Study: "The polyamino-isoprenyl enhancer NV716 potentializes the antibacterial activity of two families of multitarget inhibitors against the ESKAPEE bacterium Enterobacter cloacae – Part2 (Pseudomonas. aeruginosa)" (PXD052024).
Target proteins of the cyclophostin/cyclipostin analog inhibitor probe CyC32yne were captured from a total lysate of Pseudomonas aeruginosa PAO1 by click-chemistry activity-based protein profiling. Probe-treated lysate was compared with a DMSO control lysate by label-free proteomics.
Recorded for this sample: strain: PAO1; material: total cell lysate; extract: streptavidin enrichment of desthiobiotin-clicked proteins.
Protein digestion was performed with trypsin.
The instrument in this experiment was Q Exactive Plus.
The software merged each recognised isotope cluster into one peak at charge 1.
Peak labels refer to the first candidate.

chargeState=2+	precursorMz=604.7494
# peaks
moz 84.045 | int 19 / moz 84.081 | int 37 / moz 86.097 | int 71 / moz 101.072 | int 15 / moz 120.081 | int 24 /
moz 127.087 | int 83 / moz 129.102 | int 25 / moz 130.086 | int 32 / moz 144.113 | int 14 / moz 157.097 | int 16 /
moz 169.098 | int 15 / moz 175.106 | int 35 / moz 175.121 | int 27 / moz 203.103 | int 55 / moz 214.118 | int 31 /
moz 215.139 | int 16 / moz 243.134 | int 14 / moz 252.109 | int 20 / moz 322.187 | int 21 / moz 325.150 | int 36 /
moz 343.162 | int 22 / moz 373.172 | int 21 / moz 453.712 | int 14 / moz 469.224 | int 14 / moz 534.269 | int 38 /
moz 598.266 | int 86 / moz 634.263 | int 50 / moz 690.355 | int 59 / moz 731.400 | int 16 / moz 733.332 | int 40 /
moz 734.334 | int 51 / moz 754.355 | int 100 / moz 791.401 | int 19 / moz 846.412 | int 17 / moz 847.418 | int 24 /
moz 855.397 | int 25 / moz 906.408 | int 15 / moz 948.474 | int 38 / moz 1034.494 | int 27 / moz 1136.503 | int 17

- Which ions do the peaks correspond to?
  175.12 [y1 +R], 322.19 [y2 +F], 469.22 [y3 +M[Oxidation]], 598.27 [y4 +E], 754.36 [y6 +GV], 855.40 [y7 +T], 203.10 [b2 +TT], 534.27 [y4-CH4SO], 690.36 [y6-CH4SO], 791.40 [y7-CH4SO], 175.11 [a2], 84.05 [immonium E-H2O], 120.08 [immonium F]

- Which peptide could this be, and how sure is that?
  TTC[Trioxidation]TGVEM[Oxidation]FR
Confidence in the match: 0.90
Next best: none found

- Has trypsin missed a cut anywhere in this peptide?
  There are none.

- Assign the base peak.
  The m/z 754.355 peak is y6, meaning the last 6 residues (GVEMFR), charge 1+.

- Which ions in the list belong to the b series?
  b2.